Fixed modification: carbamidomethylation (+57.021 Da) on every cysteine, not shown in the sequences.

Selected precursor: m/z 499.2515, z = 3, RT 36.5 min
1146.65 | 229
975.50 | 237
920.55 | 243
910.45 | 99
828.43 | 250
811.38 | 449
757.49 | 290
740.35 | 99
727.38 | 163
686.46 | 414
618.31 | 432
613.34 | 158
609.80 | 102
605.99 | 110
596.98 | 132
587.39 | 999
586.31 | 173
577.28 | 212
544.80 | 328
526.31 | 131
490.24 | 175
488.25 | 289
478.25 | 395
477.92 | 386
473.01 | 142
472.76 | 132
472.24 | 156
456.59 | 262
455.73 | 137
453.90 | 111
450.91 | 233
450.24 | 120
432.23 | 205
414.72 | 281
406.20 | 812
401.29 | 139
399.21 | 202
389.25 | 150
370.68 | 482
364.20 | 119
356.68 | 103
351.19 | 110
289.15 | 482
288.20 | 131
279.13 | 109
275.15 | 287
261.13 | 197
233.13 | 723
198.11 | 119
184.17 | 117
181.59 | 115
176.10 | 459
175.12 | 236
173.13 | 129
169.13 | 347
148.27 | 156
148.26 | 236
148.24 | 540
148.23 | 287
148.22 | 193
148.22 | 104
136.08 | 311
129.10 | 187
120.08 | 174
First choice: M[+15.9949]IM[+15.9949]LFTNSHTIR
ID confidence: 99%
Modified residues: oxidation on M1 and oxidation on M3 | Calculated mass: 1494.7323 Da | Precursor mass error: +0.2 ppm | Share of listed intensity explained: 32% | Backbone bonds with an ion: 11 of 11 | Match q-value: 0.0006 | Precursor neutral mass: 1494.733 Da
Fragment annotation: 233.13 (a2) | 618.31 (y10(2+)) | 478.25 (prec-64(3+) 13C) | 477.92 (prec-64(3+)) | 544.80 (y9(2+)) | 488.25 (y8(2+)) | 414.72 (y7(2+)) | 828.43 (y7) | 975.50 (y8) | 175.12 (y1) | 261.13 (b2) | 120.08 (Imm-F) | 586.31 (y10-64(2+)) | 727.38 (y6) | 613.34 (y5) | 389.25 (y3) | 526.31 (y4) | 288.20 (y2) | 450.24 (y11(3+)) | 364.20 (y6(2+)) | 609.80 (y10-17(2+))

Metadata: The protease here was trypsin. Tandem mass spectra were obtained on Orbitrap Eclipse.